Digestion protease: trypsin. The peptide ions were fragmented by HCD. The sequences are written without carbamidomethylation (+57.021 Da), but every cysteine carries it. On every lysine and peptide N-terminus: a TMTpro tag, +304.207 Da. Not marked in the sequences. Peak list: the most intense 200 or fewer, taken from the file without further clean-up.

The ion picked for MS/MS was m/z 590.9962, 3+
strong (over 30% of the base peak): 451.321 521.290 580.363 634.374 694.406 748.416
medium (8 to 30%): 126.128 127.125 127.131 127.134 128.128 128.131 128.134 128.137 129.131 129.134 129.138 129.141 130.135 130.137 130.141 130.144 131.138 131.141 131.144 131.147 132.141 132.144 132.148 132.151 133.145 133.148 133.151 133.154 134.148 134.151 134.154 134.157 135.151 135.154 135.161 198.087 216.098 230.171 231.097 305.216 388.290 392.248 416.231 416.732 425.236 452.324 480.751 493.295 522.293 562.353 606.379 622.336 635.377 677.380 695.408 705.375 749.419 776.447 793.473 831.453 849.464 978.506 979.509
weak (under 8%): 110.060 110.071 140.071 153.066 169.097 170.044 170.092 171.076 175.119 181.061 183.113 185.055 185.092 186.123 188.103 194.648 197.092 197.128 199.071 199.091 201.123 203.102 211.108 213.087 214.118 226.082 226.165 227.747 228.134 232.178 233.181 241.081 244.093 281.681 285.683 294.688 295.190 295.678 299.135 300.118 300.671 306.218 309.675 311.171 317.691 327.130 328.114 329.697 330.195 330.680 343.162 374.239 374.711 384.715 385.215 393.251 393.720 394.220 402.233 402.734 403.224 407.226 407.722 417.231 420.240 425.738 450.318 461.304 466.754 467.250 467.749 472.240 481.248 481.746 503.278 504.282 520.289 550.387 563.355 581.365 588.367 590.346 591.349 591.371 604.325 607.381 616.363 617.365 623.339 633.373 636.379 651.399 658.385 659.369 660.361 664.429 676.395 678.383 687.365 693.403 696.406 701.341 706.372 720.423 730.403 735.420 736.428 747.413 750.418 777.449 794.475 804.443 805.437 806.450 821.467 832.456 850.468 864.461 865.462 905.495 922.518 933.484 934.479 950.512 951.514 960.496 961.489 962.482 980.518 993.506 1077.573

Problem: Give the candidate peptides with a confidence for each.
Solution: SEINTEVNEK
Confidence in the match: almost certain, 99%
Runners-up: none

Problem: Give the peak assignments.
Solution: 521.290 = b2, 634.374 = b3, 451.321 = y1, 748.416 = b4, 694.406 = y3, 580.363 = y2, 198.087 = internal-NT-H2O, 978.506 = b6, 130.144 = reporter ion, 131.141 = reporter ion, 131.147 = reporter ion, 130.135 = reporter ion, 128.137 = reporter ion, 129.141 = reporter ion, 130.137 = reporter ion, 128.128 = reporter ion, 129.134 = reporter ion, 831.453 = b5-H2O, 128.131 = reporter ion, 129.131 = reporter ion, 127.131 = reporter ion, 635.377 = b3 isotope, 130.141 = reporter ion, 128.134 = reporter ion, 749.419 = b4 isotope, 793.473 = y4, 129.138 = reporter ion, 677.380 = y3-NH3, 127.134 = reporter ion, 127.125 = reporter ion, 849.464 = b5, 305.216 = cleaved tag, 522.293 = b2 isotope, 126.128 = reporter ion, 134.148 = reporter ion, 133.145 = reporter ion, 132.144 = reporter ion, 135.151 = reporter ion, 132.148 = reporter ion, 134.151 = reporter ion, 695.408 = y3 isotope, 132.141 = reporter ion, 133.154 = reporter ion, 133.148 = reporter ion, 606.379 = a3, 134.157 = reporter ion, 216.098 = internal-NT, 135.154 = reporter ion, 132.151 = reporter ion, 135.161 = reporter ion, 131.144 = reporter ion, 392.248 = b1, 979.509 = b6 isotope, 133.151 = reporter ion, 131.138 = reporter ion, 231.097 = internal-TE, 452.324 = y1 isotope, 134.154 = reporter ion, 562.353 = y2-H2O, 776.447 = y4-NH3, 493.295 = a2, 616.363 = b3-H2O, 581.365 = y2 isotope, 794.475 = y4 isotope, 832.456 = b5-H2O isotope, 213.087 = internal-TE-H2O, 503.278 = b2-H2O, 950.512 = a6, 960.496 = b6-H2O, 203.102 = internal-TE-CO, 214.118 = internal-VN, 226.082 = internal-NE-H2O, 720.423 = a4, 850.468 = b5 isotope, 228.134 = internal-IN, 244.093 = internal-NE, 678.383 = y3-NH3 isotope, 821.467 = a5, 188.103 = internal-NT-CO, 676.395 = y3-H2O, 607.381 = a3 isotope, 281.681 = y2-H2O(2+), 563.355 = y2-H2O isotope, 922.518 = y5, 905.495 = y5-NH3, 777.449 = y4-NH3 isotope, 951.514 = a6 isotope, 980.518 = b6 2nd isotope, 636.379 = b3 2nd isotope, 750.418 = b4 2nd isotope, 1077.573 = b7, 199.091 = internal-NT-H2O isotope, 730.403 = b4-H2O, 186.123 = internal-VN-CO, 343.162 = internal-EVN, 306.218 = cleaved tag isotope, 393.251 = b1 isotope, 617.365 = b3-H2O isotope, 696.406 = y3 2nd isotope, 226.165 = y1(2+), 504.282 = b2-H2O isotope

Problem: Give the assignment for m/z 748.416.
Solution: The peak at m/z 748.416 is b4: the first 4 residues (SEIN), charge 1+.